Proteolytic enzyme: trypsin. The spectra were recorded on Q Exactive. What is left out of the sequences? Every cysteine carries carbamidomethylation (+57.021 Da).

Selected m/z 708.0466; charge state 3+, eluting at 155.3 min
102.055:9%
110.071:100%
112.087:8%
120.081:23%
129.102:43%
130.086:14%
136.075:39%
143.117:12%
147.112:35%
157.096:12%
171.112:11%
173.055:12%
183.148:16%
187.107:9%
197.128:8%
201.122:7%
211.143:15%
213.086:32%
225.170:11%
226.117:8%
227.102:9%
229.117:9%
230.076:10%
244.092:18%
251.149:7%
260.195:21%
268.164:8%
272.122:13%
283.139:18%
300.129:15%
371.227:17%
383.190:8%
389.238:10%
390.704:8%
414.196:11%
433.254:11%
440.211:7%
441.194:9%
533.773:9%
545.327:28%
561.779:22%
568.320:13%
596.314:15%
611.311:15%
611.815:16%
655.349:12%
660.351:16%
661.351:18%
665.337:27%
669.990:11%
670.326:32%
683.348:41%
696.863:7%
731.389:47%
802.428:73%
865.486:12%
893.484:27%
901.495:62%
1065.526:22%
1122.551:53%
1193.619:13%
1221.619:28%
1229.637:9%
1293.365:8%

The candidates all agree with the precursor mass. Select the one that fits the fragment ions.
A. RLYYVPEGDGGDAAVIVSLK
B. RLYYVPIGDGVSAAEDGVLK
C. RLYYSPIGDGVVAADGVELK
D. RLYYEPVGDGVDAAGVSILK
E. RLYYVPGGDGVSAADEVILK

RLYYSPIGDGVVAADGVELK, listed as C. Tally of matched b and y ions: 4 for A, 7 for B, 19 for C, 4 for D and 4 for E.

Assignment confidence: confident, 99%
Peak assignments: 802.43: y8, 901.50: y9, 1122.55: b10, 731.39: y7, 129.10: y1-H2O, 683.35: b5, 136.08: imm. Y, 147.11: y1, 545.33: y5, 1221.62: b11, 665.34: b5-H2O, 893.48: b7, 1065.53: b9, 561.78: b10^2, 260.20: y2, 244.09: internal ADG, 371.23: y3-H2O, 183.15: internal PI-CO, 660.35: y6, 611.82: b11^2 13C, 211.14: internal PI, 611.31: b11^2, 596.31: b4, 130.09: y1-NH3, 272.12: internal DGV, 1193.62: a11, 568.32: a4, 143.12: internal IG-CO, 655.35: a5, 173.06: internal GD, 157.10: internal GV, 865.49: a7, 171.11: internal IG, 433.25: b3, 230.08: internal GDG, 389.24: y3, 1229.64: y13, 102.06: imm. E, 229.12: internal VE, 383.19: internal PIGD, 390.70: b6^2, 112.09: imm. R-NH3, 268.16: internal PIG, 440.21: internal PIGDG, 201.12: internal VE-CO